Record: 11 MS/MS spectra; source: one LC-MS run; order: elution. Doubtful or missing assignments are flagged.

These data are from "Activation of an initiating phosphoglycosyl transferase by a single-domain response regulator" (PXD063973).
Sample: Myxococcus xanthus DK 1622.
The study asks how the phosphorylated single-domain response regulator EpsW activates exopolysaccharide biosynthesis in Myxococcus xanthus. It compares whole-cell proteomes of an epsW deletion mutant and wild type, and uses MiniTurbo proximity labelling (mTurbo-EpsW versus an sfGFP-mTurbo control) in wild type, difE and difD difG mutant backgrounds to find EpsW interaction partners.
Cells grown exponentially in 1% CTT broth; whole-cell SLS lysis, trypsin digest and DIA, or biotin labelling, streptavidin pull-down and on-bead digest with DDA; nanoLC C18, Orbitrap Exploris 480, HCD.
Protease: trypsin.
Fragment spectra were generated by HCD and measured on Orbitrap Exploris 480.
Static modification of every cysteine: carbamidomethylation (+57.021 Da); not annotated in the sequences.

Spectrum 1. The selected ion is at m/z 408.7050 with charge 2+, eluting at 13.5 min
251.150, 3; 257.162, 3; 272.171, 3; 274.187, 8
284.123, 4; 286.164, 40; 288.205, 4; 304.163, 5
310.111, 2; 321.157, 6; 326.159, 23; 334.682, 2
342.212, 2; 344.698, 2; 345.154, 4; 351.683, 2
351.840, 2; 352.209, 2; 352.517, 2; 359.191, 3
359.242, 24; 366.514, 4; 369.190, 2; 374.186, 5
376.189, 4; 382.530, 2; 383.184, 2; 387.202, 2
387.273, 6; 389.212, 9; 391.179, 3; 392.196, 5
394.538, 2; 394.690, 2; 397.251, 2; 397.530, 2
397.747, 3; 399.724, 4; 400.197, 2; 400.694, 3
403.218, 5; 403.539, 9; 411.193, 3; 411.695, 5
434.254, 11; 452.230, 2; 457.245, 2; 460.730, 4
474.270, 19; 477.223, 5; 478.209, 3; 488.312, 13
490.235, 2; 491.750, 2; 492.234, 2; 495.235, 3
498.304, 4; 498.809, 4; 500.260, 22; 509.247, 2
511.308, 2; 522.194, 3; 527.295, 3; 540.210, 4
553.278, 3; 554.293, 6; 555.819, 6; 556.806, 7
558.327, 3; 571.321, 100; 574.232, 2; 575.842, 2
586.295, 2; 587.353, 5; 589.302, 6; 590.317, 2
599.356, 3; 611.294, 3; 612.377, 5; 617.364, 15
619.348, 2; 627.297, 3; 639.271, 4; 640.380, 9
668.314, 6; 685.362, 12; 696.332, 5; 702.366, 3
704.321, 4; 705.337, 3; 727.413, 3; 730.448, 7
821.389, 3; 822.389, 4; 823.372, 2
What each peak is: y5+ (571.321), y5++ (286.164), y3+ (359.242), y4+ (474.270), y6+ (685.362), y5-NH3+ (554.293), int. PDA (284.123), y2+ (288.205), y4-NH3+ (457.245), y3-NH3+ (342.212), p-NH3++ (400.197)
Best hit: MNPDALR
Match probability: 90%
Other contenders: -
Elemental formula: C33H57N11O11S; Precursor mass error: -0.6 ppm; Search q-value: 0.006; Precursor neutral mass: 815.395 Da
Probably mixed in: HAEDSVVVVDR [z=3] - y3+ (389.212), b5+ (540.210), y5+ (587.353), b6+ (639.271)

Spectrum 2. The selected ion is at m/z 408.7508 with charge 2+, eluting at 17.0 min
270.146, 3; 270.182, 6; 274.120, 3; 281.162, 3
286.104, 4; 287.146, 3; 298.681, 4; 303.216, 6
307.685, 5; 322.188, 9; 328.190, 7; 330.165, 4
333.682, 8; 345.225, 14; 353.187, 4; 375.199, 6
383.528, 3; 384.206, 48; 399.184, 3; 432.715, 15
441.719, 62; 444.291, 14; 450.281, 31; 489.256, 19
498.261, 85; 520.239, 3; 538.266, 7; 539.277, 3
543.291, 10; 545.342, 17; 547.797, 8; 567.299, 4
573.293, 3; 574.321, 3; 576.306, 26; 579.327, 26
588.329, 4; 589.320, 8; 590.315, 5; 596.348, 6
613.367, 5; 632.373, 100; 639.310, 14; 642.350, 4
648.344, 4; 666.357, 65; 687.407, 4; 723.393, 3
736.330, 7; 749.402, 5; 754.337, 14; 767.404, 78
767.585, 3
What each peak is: y6+ (632.373), y5+ (545.342), y4+ (444.291), y3+ (345.225), y6-H2O++ (307.685)
Best hit: ALSTVGLR
Match probability: 75%
Other contenders: -
Precursor neutral mass: 815.487 Da
Probably mixed in: AGVIDTSEFRK [z=3] - y2+ (303.216), y3+ (450.281), y4+ (579.327), y5+ (666.357), y6+ (767.404)

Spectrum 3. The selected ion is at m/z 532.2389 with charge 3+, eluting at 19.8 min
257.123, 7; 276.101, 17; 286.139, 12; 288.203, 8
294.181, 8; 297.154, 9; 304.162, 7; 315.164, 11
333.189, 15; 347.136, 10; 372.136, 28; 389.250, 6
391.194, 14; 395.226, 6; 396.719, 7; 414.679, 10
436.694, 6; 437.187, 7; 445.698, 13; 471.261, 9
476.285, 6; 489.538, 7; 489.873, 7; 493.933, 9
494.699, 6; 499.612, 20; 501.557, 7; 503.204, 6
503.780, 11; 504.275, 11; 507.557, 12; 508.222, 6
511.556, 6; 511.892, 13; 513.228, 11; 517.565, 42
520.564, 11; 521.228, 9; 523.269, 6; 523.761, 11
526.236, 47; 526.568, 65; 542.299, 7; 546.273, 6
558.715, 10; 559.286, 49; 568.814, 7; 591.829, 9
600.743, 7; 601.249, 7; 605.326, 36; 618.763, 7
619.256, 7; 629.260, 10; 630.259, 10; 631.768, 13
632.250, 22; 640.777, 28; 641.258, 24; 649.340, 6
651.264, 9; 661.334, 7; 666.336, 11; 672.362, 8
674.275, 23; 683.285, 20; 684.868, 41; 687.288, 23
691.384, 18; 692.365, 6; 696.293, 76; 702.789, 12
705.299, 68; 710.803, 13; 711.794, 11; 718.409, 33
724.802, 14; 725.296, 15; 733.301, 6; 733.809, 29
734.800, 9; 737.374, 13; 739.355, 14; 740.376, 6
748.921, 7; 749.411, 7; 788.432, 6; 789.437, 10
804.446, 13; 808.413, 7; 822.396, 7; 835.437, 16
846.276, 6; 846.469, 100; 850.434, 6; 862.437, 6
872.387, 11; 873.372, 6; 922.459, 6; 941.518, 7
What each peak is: none made
Best hit: not identified
Precursor neutral mass: 1593.695 Da

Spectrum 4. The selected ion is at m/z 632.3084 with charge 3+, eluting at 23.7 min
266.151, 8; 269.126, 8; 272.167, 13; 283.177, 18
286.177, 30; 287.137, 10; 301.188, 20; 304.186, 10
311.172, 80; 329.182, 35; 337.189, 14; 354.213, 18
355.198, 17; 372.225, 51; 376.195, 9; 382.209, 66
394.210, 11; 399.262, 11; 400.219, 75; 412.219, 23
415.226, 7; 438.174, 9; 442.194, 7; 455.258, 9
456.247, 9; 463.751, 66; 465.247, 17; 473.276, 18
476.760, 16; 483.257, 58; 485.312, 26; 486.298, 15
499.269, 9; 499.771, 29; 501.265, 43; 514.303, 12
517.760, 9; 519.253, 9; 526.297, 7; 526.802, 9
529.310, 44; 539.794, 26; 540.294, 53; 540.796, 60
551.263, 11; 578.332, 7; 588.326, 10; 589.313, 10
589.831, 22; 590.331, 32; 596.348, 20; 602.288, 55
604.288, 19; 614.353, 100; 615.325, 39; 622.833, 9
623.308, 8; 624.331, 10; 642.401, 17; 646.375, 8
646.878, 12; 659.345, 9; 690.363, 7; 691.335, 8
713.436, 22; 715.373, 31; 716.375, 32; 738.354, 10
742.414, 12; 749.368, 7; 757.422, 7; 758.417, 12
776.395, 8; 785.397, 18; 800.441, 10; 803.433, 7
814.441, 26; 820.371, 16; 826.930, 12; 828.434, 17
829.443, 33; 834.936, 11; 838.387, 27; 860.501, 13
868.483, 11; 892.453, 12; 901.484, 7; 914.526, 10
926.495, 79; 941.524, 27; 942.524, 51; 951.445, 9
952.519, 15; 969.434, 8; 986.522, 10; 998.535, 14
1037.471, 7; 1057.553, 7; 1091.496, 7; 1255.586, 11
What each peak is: none made
Best hit: no peptide assigned
Precursor neutral mass: 1893.903 Da
Some peaks fit a peptide that may have been co-isolated: AFRPDAVAIHVLPESGGR [z=3] - y4+ (376.195), y6+ (602.288), y7+ (715.373), y8+ (814.441), b8+ (828.434), b9+ (941.524)

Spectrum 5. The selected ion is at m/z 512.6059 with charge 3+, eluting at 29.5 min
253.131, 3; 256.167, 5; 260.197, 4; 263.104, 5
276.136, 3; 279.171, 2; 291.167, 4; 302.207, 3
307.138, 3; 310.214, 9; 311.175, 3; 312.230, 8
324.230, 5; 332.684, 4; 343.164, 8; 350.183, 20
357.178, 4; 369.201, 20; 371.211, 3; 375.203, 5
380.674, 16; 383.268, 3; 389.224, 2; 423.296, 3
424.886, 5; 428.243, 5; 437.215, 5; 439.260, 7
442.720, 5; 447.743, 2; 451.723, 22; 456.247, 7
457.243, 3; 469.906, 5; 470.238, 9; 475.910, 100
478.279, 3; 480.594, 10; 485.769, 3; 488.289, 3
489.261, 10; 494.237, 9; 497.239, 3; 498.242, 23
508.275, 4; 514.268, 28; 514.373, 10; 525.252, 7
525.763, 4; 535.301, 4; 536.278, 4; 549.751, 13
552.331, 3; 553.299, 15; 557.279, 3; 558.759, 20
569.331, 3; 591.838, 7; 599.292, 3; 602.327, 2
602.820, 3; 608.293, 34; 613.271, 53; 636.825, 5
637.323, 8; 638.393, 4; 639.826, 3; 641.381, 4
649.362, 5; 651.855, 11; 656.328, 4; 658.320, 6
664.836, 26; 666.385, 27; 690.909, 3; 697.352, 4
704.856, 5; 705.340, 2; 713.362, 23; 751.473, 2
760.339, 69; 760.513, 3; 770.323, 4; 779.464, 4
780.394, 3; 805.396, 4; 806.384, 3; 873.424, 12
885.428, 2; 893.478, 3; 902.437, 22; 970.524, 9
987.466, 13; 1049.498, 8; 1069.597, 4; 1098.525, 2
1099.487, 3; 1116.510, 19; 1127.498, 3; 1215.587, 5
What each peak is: none made
Best hit: unassigned
Precursor neutral mass: 1534.796 Da
Some peaks fit a peptide that may have been co-isolated: LPLVENIFDEHGR [z=3] - b3+ (324.230), y3+ (369.201), b4+ (423.296), y4+ (498.242), y5+ (613.271), b6+ (666.385), y6+ (760.339), b7+ (779.464), y7+ (873.424), y8+ (987.466), y9+ (1116.510)

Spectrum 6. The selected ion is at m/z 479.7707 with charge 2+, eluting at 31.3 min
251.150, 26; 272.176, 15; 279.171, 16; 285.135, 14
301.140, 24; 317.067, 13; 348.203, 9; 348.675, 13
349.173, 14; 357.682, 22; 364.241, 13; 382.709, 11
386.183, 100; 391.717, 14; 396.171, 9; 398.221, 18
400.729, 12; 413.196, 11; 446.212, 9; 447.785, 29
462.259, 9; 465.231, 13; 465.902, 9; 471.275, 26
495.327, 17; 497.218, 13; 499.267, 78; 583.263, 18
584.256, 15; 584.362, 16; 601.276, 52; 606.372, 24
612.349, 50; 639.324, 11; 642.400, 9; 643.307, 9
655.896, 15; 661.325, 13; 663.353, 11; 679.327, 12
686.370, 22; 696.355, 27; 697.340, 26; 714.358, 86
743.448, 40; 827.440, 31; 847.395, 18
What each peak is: none made
Best hit: no reliable match
Precursor neutral mass: 957.527 Da

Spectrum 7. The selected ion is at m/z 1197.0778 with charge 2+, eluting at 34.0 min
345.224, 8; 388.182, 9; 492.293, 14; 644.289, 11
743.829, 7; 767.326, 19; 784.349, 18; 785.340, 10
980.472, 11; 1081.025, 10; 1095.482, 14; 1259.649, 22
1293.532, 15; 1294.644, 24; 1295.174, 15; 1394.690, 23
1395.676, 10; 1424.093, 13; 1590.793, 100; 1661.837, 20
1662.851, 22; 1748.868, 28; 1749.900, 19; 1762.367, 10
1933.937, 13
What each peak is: none made
Best hit: no peptide assigned
Precursor neutral mass: 2392.141 Da

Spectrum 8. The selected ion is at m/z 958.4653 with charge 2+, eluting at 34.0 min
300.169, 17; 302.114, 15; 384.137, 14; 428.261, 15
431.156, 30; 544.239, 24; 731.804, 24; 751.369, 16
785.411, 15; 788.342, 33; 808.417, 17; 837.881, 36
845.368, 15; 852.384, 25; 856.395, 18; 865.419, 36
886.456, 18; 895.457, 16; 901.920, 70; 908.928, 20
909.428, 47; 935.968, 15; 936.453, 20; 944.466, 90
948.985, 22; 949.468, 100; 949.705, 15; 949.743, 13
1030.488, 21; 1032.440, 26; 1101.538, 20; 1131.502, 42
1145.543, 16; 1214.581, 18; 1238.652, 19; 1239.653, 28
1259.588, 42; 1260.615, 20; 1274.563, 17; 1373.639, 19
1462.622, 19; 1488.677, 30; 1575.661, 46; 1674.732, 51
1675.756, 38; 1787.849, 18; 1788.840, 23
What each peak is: none made
Best hit: unknown
Precursor neutral mass: 1914.916 Da

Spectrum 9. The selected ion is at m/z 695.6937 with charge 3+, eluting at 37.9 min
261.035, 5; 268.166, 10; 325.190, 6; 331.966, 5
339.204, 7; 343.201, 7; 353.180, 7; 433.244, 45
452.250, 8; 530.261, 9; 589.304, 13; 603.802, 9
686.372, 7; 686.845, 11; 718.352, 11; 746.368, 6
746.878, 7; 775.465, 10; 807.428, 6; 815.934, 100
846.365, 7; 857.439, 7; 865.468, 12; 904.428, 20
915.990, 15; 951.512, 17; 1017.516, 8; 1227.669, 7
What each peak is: none made
Best hit: no reliable match
Precursor neutral mass: 2084.059 Da

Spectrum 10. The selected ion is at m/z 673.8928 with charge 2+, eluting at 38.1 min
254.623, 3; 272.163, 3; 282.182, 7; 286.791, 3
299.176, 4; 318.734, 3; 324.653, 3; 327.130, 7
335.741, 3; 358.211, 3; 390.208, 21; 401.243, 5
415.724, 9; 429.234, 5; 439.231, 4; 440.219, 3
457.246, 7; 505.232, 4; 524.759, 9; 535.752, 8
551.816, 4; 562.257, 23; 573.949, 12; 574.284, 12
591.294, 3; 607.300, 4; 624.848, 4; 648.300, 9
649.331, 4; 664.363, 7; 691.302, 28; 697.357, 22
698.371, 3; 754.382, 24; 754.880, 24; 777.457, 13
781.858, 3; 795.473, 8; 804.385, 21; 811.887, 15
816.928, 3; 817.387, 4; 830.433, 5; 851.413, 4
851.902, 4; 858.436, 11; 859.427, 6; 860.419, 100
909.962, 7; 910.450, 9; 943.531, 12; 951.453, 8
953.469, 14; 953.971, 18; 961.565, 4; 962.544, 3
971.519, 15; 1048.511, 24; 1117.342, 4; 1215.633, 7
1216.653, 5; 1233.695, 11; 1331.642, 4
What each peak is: none made
Best hit: unassigned
Precursor neutral mass: 1345.771 Da

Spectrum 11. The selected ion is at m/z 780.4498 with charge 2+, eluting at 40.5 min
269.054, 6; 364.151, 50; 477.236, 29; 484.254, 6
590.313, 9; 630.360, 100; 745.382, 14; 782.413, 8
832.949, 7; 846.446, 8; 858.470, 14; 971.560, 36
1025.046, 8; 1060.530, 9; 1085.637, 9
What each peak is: none made
Best hit: not identified
Precursor neutral mass: 1558.885 Da